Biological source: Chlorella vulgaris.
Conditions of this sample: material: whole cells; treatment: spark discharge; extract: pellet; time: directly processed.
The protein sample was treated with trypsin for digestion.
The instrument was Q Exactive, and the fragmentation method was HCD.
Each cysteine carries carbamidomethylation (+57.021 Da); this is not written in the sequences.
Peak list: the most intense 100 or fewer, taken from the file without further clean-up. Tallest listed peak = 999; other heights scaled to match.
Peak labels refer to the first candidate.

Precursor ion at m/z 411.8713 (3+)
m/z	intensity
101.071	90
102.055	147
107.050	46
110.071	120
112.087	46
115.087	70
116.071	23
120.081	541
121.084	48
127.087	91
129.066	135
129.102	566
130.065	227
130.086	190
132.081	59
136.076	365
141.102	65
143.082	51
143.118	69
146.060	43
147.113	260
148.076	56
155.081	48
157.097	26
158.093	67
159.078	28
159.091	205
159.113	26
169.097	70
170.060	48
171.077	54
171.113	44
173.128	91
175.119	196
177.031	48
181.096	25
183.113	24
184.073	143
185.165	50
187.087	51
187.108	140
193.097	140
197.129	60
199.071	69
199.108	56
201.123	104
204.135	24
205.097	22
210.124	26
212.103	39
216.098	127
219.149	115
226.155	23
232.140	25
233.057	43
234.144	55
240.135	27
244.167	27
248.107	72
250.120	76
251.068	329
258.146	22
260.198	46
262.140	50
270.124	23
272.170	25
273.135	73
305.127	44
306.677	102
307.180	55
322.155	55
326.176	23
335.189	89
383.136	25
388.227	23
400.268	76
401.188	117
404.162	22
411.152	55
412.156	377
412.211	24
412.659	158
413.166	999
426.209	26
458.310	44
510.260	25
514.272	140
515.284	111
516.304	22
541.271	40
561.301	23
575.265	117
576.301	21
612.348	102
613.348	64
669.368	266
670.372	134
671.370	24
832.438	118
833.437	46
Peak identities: 147.113: y1 +K, 244.167: y2 +P, 400.268: y3 +R, 515.284: y4 +D, 258.146: y4^2, 612.348: y5 +P, 306.677: y5^2, 669.368: y6 +G, 335.189: y6^2, 832.438: y7 +Y, 216.098: b2 +TN, 129.102: y1-18, 130.086: y1-17, 226.155: y2-18, 326.176: y6-18^2, 199.071: b2-17, 426.209: internal-GPDR, 112.087: immonium R-17, 136.076: immonium Y, 159.091: immonium W, 307.180: y5^2 iso1, 613.348: y5 iso1, 670.372: y6 iso1, 671.370: y6 iso2, 833.437: y7 iso1
Interpretation: TNWYGPDRPK
Estimated probability: 99%
Mods: none
Theoretical neutral mass: 1232.5938 Da
Protein: Chlorophyll a-b binding protein, chloroplastic (D9Q98_006051, A0A9D4Z0X1)
Protein's organism: Chlorella vulgaris